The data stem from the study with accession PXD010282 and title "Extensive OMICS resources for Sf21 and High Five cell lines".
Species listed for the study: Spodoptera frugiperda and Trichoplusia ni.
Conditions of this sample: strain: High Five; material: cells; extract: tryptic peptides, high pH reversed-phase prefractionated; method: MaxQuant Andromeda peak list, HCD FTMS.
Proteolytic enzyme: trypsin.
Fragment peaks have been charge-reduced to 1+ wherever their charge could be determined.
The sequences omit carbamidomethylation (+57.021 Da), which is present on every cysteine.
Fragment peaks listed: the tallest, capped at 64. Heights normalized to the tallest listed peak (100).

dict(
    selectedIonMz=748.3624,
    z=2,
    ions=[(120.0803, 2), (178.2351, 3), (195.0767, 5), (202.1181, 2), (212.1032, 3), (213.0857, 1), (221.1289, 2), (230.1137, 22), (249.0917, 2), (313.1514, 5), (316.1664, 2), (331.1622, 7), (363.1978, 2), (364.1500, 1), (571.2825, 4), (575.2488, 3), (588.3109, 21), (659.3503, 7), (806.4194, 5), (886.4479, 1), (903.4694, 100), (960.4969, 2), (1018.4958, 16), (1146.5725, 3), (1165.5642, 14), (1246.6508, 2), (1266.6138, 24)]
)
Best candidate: TQTFDPFAPQTSR, 99%
Monoisotopic mass: 1494.7103 Da | Precursor error: -0.0 ppm | Matched intensity: 93% | Backbone bonds with an ion: 8 of 12 | From protein: Rab5 GDP/GTP exchange factor isoform X1 (LOC113504389, A0A7E5WP38) | Position in protein: 645-657 | Measured neutral mass: 1494.710 Da | Order not fixed by the main ion series: T1-Q2, P9-Q10, T11-R13
Matched peaks: 363.1978 y3, 588.3109 y5, 659.3503 y6, 806.4194 y7, 903.4694 y8, 1018.4958 y9, 1165.5642 y10, 1266.6138 y11, 230.1137 b2, 331.1622 b3, 571.2825 y5-NH3, 886.4479 y8-NH3, 212.1032 b2-H2O, 213.0857 b2-NH3, 313.1514 b3-H2O, 575.2488 b5-H2O, 202.1181 a2, 316.1664 internal PFA, 364.1500 internal TFD, 120.0803 imm(F)